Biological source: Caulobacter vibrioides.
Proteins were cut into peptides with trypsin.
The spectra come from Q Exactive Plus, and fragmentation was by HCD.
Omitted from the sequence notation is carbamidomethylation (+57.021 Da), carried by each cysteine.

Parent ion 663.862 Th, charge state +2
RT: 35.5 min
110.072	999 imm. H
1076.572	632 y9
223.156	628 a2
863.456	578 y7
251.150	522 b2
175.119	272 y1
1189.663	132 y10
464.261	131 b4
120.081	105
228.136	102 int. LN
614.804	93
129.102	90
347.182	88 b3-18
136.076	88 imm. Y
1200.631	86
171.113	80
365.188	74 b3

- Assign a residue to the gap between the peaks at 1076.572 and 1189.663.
  The distance between the peaks is 113.091, which fits the residue mass of leucine or isoleucine (L/I), 113.084.

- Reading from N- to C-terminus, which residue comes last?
  Arginine, i.e. R.

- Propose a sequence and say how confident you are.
  HLNVPSIYVER
Conf.: almost certain, 99%

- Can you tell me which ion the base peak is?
  m/z 110.072 is imm. H: the immonium ion of histidine.